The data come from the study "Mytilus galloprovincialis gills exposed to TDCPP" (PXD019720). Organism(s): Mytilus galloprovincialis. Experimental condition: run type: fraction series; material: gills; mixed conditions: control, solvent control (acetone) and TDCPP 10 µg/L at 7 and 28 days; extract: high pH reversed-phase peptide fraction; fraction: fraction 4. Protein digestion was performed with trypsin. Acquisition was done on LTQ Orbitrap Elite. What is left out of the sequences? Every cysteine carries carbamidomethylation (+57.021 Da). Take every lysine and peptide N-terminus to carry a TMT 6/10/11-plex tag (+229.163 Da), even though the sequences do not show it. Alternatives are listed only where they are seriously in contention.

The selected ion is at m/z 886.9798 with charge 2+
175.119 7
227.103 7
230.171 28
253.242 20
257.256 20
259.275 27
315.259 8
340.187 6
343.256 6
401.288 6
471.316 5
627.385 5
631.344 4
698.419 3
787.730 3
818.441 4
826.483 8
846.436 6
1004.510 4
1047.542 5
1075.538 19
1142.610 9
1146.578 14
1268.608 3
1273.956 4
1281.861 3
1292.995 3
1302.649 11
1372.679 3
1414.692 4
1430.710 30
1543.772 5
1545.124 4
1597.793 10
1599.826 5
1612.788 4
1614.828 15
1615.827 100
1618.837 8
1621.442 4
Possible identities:
  IQCSQTGAAPEIIR	near certain, 99%
Calculated mass: 1771.9454 Da
Cleavages seen: 10 of 13
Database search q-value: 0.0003
Observed mass: 1771.945 Da
Stretches of unproven order: S4-Q5, P10-E11
Peak assignments:
175.119 7 y1
227.103 7 ?
230.171 28 cleaved tag
253.242 20 ?
257.256 20 ?
259.275 27 ?
315.259 8 a1
340.187 6 internal PEI
343.256 6 b1
401.288 6 y3
471.316 5 b2
627.385 5 y5
631.344 4 b3
698.419 3 y6
787.730 3 ?
818.441 4 a5
826.483 8 y8
846.436 6 b5
1004.510 4 b7
1047.542 5 a8
1075.538 19 b8
1142.610 9 y11
1146.578 14 b9
1268.608 3 ?
1273.956 4 ?
1281.861 3 ?
1292.995 3 ?
1302.649 11 y12
1372.679 3 b11
1414.692 4 ?
1430.710 30 y13
1543.772 5 ?
1545.124 4 ?
1597.793 10 ?
1599.826 5 ?
1612.788 4 ?
1614.828 15 ?
1615.827 100 ?
1618.837 8 ?
1621.442 4 ?